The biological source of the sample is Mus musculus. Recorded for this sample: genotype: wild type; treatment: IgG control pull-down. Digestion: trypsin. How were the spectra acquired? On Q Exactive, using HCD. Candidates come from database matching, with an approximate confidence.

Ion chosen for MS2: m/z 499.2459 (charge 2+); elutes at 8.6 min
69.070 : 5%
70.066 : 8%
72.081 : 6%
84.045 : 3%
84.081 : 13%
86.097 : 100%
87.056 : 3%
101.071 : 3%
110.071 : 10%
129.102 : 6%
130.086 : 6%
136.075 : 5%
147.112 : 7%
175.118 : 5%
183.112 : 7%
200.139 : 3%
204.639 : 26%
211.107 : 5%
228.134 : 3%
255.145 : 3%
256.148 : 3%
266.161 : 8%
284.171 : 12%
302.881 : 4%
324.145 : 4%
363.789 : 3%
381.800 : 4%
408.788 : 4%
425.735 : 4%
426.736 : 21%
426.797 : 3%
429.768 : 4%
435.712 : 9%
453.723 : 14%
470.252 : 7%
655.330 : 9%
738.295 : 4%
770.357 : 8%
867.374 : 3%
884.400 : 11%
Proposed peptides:
1. INDGQWHK - near certain, 99%
Chemical formula: C44H64N14O13 | Precursor mass error: -0.5 ppm | Source protein: Laminin subunit alpha-2 (Lama2, Q60675) | Observed mass: 996.477 Da
Annotation: 147.11 = y1, 284.17 = y2, 470.25 = y3, 655.33 = y5, 770.36 = y6, 884.40 = y7, 228.13 = b2, 129.10 = y1-H2O, 130.09 = y1-NH3, 266.16 = y2-H2O, 867.37 = y7-NH3, 211.11 = b2-NH3, 200.14 = a2, 324.15 = WH internal, 84.05 = Imm-Q-NH3, 84.08 = Imm-K-NH3, 86.10 = Imm-L/I, 87.06 = Imm-N, 101.07 = Imm-Q, 110.07 = Imm-H